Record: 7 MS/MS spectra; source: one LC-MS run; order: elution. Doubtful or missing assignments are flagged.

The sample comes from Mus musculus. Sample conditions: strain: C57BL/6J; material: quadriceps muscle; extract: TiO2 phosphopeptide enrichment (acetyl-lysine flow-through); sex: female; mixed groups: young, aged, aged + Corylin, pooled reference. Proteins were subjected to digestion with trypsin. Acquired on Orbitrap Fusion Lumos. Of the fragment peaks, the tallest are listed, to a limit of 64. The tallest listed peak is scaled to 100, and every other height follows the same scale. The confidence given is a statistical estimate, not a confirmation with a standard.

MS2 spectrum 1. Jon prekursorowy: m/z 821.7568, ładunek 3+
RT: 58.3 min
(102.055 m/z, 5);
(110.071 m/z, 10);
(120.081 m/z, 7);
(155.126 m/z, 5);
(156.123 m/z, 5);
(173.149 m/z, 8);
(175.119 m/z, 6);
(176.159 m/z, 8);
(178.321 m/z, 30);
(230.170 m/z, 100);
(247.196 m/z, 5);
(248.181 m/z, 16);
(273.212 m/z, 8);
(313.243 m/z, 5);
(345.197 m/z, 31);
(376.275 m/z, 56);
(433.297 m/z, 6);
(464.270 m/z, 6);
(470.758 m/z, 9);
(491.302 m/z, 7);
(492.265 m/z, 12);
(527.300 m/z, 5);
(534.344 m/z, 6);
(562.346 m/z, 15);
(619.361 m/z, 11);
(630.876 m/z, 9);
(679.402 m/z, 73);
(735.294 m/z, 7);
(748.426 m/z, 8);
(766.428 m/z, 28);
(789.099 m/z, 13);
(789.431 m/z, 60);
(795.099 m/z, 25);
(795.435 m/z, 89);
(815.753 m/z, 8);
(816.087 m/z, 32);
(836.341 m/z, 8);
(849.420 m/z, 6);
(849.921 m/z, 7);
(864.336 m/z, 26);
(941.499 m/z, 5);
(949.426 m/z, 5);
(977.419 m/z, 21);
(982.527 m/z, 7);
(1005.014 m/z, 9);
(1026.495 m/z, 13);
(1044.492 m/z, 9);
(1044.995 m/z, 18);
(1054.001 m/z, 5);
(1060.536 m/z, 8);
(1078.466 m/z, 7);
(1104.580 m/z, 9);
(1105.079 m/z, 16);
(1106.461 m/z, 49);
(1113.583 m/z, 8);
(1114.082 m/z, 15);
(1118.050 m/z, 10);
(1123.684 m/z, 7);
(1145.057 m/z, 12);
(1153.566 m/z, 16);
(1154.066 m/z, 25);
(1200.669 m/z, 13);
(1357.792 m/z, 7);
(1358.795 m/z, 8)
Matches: {"[TMT6plex]-DFY[Phospho]ELEPHK[TMT6plex]FQN[Deamidated]K[TMT6plex]": "fairly confident"}
Fragment matches:
* 102.055 = immonium E
* 110.071 = immonium H
* 120.081 = immonium F
* 230.170 = cleaved tag
* 345.197 = b1
* 376.275 = y1
* 464.270 = a2
* 491.302 = y2
* 492.265 = b2
* 562.346 = y5^2
* 619.361 = y3
* 630.876 = y6^2
* 679.402 = y7^2
* 735.294 = b3
* 766.428 = y4
* 789.099 = precursor-H3PO4^3
* 815.753 = precursor-H2O^3
* 816.087 = precursor-NH3^3
* 836.341 = a4
* 849.420 = b9^2
* 849.921 = b9^2 13C
* 864.336 = b4
* 949.426 = a5
* 977.419 = b5
* 982.527 = internal PHK[TMT6plex]FQN[Deamidated]
* 1044.492 = b12^2
* 1044.995 = b12^2 13C
* 1078.466 = a6
* 1106.461 = b6
* 1123.684 = y5
* 1357.792 = y7
* 1358.795 = y7 13C

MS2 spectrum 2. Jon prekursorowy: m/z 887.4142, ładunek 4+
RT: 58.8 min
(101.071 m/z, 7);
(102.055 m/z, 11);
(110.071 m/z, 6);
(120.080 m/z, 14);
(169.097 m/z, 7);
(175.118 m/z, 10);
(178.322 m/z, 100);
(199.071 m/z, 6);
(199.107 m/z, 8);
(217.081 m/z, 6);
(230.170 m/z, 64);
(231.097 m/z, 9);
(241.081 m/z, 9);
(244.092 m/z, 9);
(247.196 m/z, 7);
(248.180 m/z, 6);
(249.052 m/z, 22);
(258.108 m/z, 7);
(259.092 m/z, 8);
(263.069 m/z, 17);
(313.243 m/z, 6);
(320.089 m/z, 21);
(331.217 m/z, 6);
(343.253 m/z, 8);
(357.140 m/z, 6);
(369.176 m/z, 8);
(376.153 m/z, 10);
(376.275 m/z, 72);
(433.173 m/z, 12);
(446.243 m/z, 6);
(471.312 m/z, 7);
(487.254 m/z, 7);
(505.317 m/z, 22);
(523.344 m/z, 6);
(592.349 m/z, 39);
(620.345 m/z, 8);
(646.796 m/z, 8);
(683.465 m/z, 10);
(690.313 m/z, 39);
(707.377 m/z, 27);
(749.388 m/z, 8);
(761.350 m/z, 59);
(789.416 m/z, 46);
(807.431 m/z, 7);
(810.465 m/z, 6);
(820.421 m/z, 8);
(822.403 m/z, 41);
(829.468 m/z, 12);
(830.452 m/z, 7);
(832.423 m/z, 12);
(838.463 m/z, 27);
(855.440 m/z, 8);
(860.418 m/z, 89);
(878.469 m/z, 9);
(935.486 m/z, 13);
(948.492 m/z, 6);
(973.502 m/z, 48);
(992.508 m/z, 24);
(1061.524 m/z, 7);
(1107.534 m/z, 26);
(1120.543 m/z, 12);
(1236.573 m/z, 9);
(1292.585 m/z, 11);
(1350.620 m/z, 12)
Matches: {"[TMT6plex]-TDEDAVLM[Oxidation]DGLTESDTASVNEN[Deamidated]GLDDSEK[TMT6plex] as its M+1 isotope": "fairly confident"}
Fragment matches:
* 102.055 = immonium E
* 199.071 = internal ES-H2O
* 217.081 = internal ES
* 230.170 = cleaved tag
* 231.097 = internal TE
* 244.092 = internal NE
* 263.069 = internal M[Oxidation]D
* 320.089 = internal M[Oxidation]DG
* 331.217 = b1
* 376.153 = internal LM[Oxidation]D
* 376.275 = y1
* 433.173 = internal LM[Oxidation]DG
* 446.243 = b2
* 505.317 = y2
* 592.349 = y3
* 690.313 = b4
* 707.377 = y4
* 761.350 = b5
* 822.403 = y5
* 832.423 = a6
* 860.418 = b6
* 935.486 = y6
* 973.502 = b7
* 992.508 = y7
* 1107.534 = y8
* 1120.543 = b8
* 1236.573 = y9
* 1292.585 = b10
* 1350.620 = y10

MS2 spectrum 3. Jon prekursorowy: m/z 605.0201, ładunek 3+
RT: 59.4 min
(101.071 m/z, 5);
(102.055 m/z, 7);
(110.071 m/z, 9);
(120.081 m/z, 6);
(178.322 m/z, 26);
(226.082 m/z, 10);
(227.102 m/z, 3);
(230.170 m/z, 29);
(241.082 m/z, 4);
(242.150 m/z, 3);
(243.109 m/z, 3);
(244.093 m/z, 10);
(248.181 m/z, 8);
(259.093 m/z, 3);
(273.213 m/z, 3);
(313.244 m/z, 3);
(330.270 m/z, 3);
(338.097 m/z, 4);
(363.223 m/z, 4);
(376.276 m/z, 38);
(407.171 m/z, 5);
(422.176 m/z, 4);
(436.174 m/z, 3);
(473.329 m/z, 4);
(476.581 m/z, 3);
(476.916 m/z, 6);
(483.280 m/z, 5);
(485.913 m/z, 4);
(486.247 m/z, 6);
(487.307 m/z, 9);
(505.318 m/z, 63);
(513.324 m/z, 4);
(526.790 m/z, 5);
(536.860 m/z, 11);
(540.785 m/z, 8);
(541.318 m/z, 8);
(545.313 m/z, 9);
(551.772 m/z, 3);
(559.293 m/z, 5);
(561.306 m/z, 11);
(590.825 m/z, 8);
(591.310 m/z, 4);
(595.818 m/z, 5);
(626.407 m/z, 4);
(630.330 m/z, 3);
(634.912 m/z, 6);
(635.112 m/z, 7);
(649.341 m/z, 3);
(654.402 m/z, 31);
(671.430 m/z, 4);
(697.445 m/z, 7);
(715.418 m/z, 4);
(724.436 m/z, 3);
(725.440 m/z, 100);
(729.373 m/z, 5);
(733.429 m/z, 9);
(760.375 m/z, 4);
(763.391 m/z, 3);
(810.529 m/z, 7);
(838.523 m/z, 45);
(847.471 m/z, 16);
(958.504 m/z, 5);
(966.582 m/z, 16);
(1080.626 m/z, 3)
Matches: {"[TMT6plex]-Q[Ammonia-loss]SILAIQNEVEK[TMT6plex]": "leaning"}
Fragment matches:
* 101.071 = immonium Q
* 102.055 = immonium E
* 226.082 = internal NE-H2O
* 230.170 = cleaved tag
* 242.150 = internal IQ
* 243.109 = internal QN
* 244.093 = internal NE
* 376.276 = y1
* 487.307 = y2-H2O
* 505.318 = y2
* 513.324 = a3
* 541.318 = b3
* 626.407 = a4
* 654.402 = b4
* 697.445 = a5
* 715.418 = y4-H2O
* 725.440 = b5
* 733.429 = y4
* 810.529 = a6
* 838.523 = b6
* 847.471 = y5
* 958.504 = y6-NH3
* 966.582 = b7
* 1080.626 = b8

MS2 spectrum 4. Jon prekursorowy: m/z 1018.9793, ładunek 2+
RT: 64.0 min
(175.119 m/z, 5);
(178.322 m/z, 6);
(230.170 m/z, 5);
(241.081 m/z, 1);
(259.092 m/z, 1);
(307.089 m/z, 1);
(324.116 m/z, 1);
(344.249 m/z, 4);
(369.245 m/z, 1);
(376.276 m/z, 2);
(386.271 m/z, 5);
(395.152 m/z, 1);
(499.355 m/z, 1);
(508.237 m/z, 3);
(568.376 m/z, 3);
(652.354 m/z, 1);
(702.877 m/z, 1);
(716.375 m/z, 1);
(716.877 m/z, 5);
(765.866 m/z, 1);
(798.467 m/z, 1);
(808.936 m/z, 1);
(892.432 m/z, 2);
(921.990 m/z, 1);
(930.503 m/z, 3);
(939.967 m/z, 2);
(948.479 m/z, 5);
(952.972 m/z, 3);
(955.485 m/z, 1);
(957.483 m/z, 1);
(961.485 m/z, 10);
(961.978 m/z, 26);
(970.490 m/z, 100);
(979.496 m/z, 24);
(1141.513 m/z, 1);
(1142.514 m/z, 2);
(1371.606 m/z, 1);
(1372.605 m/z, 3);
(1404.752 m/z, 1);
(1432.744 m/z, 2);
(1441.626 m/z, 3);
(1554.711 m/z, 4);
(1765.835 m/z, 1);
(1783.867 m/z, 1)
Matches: {"[TMT6plex]-RLS[Phospho]TQ[Deamidated]FTAANELAC[Methylthio]R": "fairly confident"}
Fragment matches:
* 175.119 = y1
* 230.170 = cleaved tag
* 307.089 = y2-NH3
* 324.116 = y2
* 386.271 = b1
* 395.152 = y3
* 499.355 = b2
* 508.237 = y4
* 568.376 = b3-H3PO4
* 716.375 = b11-H3PO4^2
* 798.467 = b5-H3PO4
* 1141.513 = y10
* 1371.606 = y12

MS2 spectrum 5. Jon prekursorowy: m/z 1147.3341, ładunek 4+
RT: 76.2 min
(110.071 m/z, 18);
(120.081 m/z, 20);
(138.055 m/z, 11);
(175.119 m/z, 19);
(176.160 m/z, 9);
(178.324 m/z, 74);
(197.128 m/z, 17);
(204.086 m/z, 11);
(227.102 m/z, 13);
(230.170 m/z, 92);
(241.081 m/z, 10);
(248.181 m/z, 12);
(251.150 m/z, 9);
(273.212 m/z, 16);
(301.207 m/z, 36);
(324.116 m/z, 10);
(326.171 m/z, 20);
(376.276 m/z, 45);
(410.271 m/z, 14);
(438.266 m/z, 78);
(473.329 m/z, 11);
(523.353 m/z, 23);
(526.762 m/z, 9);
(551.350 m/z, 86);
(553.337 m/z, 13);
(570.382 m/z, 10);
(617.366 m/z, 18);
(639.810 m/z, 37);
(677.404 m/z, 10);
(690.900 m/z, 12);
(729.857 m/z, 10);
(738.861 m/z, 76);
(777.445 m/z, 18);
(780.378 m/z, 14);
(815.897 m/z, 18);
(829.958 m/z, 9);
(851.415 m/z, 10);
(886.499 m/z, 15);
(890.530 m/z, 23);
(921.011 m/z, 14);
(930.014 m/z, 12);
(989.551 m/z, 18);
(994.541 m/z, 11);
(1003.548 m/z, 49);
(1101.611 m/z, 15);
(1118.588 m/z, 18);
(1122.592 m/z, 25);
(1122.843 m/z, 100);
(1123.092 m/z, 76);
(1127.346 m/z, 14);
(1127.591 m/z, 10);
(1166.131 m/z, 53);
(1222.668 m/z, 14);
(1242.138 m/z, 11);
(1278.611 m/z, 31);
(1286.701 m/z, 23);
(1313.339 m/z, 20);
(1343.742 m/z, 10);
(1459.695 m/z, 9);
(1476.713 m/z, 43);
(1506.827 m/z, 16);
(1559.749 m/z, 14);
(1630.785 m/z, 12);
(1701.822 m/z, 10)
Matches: {"[TMT6plex]-AHLPELPSADRELLSFPVEIQITAAT[Phospho]PTPEQNK[TMT6plex]EC[Methylthio]R as its M+1 isotope": "fairly confident"}
Fragment matches:
* 110.071 = immonium H
* 120.081 = immonium F
* 175.119 = y1
* 197.128 = internal PV
* 227.102 = internal PE
* 230.170 = cleaved tag
* 251.150 = internal HL
* 273.212 = a1
* 301.207 = b1
* 324.116 = y2
* 326.171 = internal PVE
* 410.271 = a2
* 438.266 = b2
* 523.353 = a3
* 526.762 = y6^2
* 551.350 = b3
* 639.810 = y8^2
* 729.857 = y10-H2O^2
* 738.861 = y10^2
* 777.445 = b5
* 780.378 = y11-H3PO4^2
* 815.897 = y12-H3PO4^2
* 829.958 = b13^2
* 851.415 = y13-H3PO4^2
* 886.499 = b14^2
* 890.530 = b6
* 921.011 = b15-H2O^2
* 930.014 = b15^2
* 994.541 = b16-H2O^2
* 1003.548 = b16^2
* 1101.611 = b18^2
* 1122.592 = precursor-H3PO4^4
* 1122.843 = precursor-H3PO4^4 13C
* 1123.092 = precursor-H3PO4^4 13C2
* 1166.131 = b19^2
* 1222.668 = b20^2
* 1278.611 = y8
* 1286.701 = b21^2
* 1459.695 = y10-NH3
* 1476.713 = y10
* 1559.749 = y11-H3PO4
* 1630.785 = y12-H3PO4
* 1701.822 = y13-H3PO4

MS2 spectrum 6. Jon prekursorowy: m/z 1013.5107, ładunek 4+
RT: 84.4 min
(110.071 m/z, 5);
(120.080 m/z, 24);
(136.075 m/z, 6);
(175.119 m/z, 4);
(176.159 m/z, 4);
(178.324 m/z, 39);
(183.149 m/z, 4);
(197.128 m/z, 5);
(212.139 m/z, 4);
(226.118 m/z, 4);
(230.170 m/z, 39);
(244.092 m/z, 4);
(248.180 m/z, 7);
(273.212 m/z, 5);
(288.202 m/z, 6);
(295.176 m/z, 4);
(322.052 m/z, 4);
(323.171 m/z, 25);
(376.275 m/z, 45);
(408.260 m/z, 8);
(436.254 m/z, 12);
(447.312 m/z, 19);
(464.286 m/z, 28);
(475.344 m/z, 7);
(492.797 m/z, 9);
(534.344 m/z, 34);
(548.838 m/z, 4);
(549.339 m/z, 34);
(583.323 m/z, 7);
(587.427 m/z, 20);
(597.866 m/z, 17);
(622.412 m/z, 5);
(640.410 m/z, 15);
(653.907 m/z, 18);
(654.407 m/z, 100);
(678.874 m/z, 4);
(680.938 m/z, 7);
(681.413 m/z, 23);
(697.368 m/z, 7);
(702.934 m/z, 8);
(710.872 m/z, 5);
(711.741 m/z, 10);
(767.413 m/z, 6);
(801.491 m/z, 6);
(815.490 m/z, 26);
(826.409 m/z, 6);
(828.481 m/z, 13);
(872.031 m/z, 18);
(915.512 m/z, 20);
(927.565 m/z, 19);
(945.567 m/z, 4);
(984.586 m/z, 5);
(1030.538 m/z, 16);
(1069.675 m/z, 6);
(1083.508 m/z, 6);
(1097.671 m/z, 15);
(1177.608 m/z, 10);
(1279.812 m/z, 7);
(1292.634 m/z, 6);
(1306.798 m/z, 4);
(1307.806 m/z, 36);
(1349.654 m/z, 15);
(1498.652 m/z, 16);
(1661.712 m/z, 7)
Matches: {"[TMT6plex]-K[TMT6plex]PQN[Deamidated]GIPLPPQIFNEEQYC[Methylthio]GDFDSFFSAK[TMT6plex]": "fairly confident", "[TMT6plex]-K[TMT6plex]PQ[Deamidated]NGIPLPPQIFNEEQYC[Methylthio]GDFDSFFSAK[TMT6plex]": "doubtful"}
Same sequence; the site is what is uncertain.
Fragment matches, taking the likeliest candidate:
* 120.080 = immonium F
* 136.075 = immonium Y
* 226.118 = internal PQ
* 230.170 = cleaved tag
* 244.092 = internal QN[Deamidated]
* 322.052 = internal C[Methylthio]GD
* 323.171 = internal PPQ
* 376.275 = y1
* 436.254 = internal LPPQ
* 447.312 = y2
* 464.286 = b4^2
* 492.797 = b5^2
* 534.344 = y3
* 549.339 = b6^2
* 583.323 = internal PPQIF
* 587.427 = b1
* 597.866 = b7^2
* 654.407 = b8^2
* 681.413 = y4
* 697.368 = internal PPQIFN
* 702.934 = b9^2
* 815.490 = b11^2
* 828.481 = y5
* 872.031 = b12^2
* 915.512 = y6
* 927.565 = b4
* 945.567 = b13^2
* 984.586 = b5
* 1030.538 = y7
* 1069.675 = a6
* 1097.671 = b6
* 1177.608 = y8
* 1279.812 = a8
* 1292.634 = y9
* 1307.806 = b8
* 1349.654 = y10
* 1498.652 = y11
* 1661.712 = y12

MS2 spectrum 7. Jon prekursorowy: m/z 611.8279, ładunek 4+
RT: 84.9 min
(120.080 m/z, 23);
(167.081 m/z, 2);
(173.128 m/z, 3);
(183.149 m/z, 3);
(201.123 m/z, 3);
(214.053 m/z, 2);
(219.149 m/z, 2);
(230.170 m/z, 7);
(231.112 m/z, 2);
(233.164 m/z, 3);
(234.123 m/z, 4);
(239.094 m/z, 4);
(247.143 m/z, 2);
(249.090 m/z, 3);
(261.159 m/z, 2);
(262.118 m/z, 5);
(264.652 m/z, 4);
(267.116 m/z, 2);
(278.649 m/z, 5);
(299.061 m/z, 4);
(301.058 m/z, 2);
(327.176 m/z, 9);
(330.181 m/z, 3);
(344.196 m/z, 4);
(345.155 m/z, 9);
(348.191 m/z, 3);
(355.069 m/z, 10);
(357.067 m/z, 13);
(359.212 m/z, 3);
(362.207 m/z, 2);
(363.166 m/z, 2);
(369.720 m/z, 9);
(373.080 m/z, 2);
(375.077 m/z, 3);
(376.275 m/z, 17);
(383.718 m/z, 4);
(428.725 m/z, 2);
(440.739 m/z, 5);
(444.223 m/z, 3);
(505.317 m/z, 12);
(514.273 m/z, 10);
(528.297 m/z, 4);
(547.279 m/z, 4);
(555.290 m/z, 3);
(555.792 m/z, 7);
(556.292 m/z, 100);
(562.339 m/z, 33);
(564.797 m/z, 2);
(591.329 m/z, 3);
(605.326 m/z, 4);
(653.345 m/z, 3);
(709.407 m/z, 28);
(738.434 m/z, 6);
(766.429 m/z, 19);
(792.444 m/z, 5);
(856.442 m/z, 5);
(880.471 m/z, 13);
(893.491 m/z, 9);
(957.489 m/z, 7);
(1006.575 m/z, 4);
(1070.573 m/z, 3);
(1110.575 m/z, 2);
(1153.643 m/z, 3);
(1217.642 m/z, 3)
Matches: {"[TMT6plex]-EAS[Dehydrated]GPINFTVFLTM[Oxidation]FGEK[TMT6plex]": "fairly confident"}
Fragment matches:
* 120.080 = immonium F
* 173.128 = internal TV-CO
* 201.123 = internal TV
* 219.149 = internal VF-CO
* 230.170 = cleaved tag
* 233.164 = internal FL-CO
* 234.123 = internal NF-CO
* 247.143 = internal VF
* 249.090 = internal TM[Oxidation]
* 261.159 = internal FL
* 262.118 = internal NF
* 330.181 = internal FTV-H2O
* 344.196 = internal FLT-H2O
* 345.155 = internal NFT-H2O
* 348.191 = internal FTV
* 359.212 = b1
* 362.207 = internal FLT
* 363.166 = internal NFT
* 376.275 = y1
* 428.725 = y5^2
* 505.317 = y2
* 528.297 = a4
* 556.292 = b4
* 562.339 = y3
* 653.345 = b5
* 709.407 = y4
* 738.434 = a6
* 766.429 = b6
* 792.444 = y5-CH4SO
* 856.442 = y5
* 880.471 = b7
* 893.491 = y6-CH4SO
* 957.489 = y6
* 1006.575 = y7-CH4SO
* 1070.573 = y7
* 1110.575 = b9-H2O
* 1153.643 = y8-CH4SO
* 1217.642 = y8